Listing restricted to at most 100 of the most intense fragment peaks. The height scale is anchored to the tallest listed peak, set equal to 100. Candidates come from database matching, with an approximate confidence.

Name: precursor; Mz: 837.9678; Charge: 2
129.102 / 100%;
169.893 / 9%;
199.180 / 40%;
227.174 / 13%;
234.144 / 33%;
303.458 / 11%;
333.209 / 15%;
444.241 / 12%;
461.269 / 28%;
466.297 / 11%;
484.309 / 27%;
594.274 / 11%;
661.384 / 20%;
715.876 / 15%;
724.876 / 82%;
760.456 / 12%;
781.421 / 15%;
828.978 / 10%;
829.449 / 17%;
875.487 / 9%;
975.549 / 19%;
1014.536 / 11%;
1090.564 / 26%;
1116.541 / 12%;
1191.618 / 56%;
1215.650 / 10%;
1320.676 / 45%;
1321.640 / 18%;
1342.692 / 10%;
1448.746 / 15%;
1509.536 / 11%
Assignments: 234.144 (y2), 333.209 (y3), 461.269 (y4), 661.384 (y6), 760.456 (y7), 975.549 (y9), 1090.564 (y10), 1191.618 (y11), 1320.676 (y12), 1448.746 (y13), 724.876 (y13^2), 781.421 (y14^2), 227.174 (b2), 484.309 (b4), 1014.536 (b9), 1342.692 (b12), 129.102 (y1-18), 444.241 (y4-17), 715.876 (y13-18^2), 466.297 (b4-18), 199.180 (a2), 829.449 (precursor-17^2)
Candidate: LIKETDTNVTVQVSK (99%)
Mods: none | Calculated monoisotopic mass: 1673.9200 Da | Bonds covered: 11 of 14 | Order not shown by the fragments: T7-N8, T10-V11, S14-K15

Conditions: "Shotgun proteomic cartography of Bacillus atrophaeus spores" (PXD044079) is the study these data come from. organism=Bacillus atrophaeus ATCC 9372. Recorded for this sample: strain: ATCC 9372; material: spores; extract: SDS-PAGE single band, trypsin digest. Digestion was done with trypsin. Acquisition instrument: Q Exactive HF.